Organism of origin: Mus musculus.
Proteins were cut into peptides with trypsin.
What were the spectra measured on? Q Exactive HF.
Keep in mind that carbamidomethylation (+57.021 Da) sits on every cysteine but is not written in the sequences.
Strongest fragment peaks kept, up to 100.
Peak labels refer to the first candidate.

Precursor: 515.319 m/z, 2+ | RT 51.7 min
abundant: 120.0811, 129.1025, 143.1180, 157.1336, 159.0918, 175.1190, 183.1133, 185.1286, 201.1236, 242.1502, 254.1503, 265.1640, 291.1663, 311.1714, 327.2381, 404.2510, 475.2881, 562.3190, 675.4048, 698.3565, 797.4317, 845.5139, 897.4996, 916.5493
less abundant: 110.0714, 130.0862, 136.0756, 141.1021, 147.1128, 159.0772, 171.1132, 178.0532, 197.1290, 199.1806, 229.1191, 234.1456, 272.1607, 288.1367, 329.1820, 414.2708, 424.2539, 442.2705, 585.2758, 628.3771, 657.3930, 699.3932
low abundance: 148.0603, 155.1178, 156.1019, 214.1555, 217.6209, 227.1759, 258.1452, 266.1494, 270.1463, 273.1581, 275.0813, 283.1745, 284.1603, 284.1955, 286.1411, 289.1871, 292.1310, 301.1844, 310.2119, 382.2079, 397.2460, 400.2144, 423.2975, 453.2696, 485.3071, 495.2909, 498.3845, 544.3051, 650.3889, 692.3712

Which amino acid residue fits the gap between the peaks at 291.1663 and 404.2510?
The distance between the peaks is 113.0847, which fits the residue mass of leucine or isoleucine (L/I), 113.0841.

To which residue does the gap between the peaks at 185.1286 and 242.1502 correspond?
The step is 57.0216; glycine (G) has residue mass 57.0215 and matches it.

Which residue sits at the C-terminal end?
K (lysine).

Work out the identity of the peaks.
129.1025 (y1-H2O), 130.0862 (y1-NH3), 143.1180 (int GI-CO), 147.1128 (y1), 157.1336 (a2), 159.0772 (int SA), 171.1132 (int GI), 183.1133 (int LS-H2O), 185.1286 (b2), 199.1806 (int IL-CO), 201.1236 (int LS), 214.1555 (a3), 227.1759 (int IL), 234.1456 (y2), 242.1502 (b3), 254.1503 (int LSA-H2O), 258.1452 (int LGS), 272.1607 (int LSA), 273.1581 (y3-H2O), 284.1955 (int GIL), 291.1663 (y3), 329.1820 (int SALG), 404.2510 (y4), 475.2881 (y5), 544.3051 (y6-H2O), 562.3190 (y6), 657.3930 (y7-H2O), 675.4048 (y7), 845.5139 (y9), 916.5493 (y10)

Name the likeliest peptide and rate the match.
IAGILSALGSK, probability 0.99

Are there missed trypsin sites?
No.